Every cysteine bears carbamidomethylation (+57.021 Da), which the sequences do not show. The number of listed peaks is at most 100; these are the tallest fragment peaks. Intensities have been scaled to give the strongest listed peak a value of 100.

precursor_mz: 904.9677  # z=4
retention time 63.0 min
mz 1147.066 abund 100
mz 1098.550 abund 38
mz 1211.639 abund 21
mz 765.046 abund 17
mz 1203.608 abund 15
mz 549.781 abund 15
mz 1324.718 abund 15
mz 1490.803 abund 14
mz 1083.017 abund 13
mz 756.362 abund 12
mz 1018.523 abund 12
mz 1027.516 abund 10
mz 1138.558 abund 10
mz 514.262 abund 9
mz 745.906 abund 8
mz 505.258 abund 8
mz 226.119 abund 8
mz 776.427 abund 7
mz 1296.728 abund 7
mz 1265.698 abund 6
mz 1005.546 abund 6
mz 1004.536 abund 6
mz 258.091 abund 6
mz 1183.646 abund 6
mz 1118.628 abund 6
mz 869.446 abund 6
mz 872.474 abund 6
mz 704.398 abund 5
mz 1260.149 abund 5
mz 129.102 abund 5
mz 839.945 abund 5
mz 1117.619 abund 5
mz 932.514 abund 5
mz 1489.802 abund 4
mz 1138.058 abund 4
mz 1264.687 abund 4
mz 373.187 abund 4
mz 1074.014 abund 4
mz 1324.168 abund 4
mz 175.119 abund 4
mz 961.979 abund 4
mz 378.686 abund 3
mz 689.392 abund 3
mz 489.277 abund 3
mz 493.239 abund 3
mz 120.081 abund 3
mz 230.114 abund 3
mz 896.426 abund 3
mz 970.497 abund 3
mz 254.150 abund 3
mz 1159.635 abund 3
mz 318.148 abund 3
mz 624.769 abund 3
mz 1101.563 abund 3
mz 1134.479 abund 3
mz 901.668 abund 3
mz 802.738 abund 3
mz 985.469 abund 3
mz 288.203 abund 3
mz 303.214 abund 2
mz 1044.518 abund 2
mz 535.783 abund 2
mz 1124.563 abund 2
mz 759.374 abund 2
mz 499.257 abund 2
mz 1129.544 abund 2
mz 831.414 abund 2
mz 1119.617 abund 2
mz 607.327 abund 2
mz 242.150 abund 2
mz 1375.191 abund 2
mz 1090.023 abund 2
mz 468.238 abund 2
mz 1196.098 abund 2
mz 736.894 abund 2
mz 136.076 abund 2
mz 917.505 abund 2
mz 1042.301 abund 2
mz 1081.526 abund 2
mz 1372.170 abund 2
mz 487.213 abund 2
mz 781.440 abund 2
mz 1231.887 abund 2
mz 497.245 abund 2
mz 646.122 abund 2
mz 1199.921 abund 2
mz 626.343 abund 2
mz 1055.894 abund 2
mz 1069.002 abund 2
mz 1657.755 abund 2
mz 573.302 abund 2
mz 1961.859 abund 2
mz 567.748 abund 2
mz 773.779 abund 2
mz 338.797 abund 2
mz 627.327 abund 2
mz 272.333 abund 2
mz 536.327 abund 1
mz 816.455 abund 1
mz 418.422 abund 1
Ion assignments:
immonium F	120.081
y1-H2O	129.102
int. TGA	230.114
int. GAL	242.150
int. PC	258.091
y2	303.214
b6++	378.686
y4	489.277
b9-H2O++	505.258
b9++	514.262
b10++	549.781
b5	627.327
y6	689.392
b6	756.362
y20+++	765.046
y7	776.427
y21+++	802.738
y15++	839.945
b7	869.446
y9	932.514
y17++	961.979
b8	970.497
y18++	1018.523
b9	1027.516
b10-NH3	1081.526
y19-NH3++	1090.023
b10	1098.550
y20-H2O++	1138.058
y20-NH3++	1138.558
y20++	1147.066
y11	1159.635
a11	1183.646
y21++	1203.608
b11	1211.639
y22++	1260.149
a12	1296.728
y24++	1324.168
b12	1324.718
Likeliest peptide: NIRENEITGALLPCLDESRFENLGVSSLGERK
Certainty: 0.99
Not ruled out: none
Modifications: only the fixed ones | Chemical formula: C153H254N46O53S | Calculated monoisotopic mass: 3615.8315 Da | Precursor error: +2.8 ppm | Matched intensity: 66% | Backbone bonds with an ion: 17 of 31 | From protein: Deoxynucleoside triphosphate triphosphohydrolase SAMHD1 (SAMHD1, Q9Y3Z3) | Location: 67-98 | Species: Homo sapiens | Neutral mass: 3615.842 Da | Order taken from the database: N1-N5, P13-C14, D16-E17, S18-E21, N22-L23, G24-V25, S27-L28, G29-E30, R31-K32

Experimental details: Sample: Homo sapiens. Conditions of this sample: clinical group: histologically normal; time: adult; material: natural killer cells; extract: basic reversed-phase peptide fractionation; method: basic reversed-phase fractionation, LTQ Orbitrap Elite; fraction: 20. Protein cleavage by trypsin. The technique used to fragment the peptides was HCD.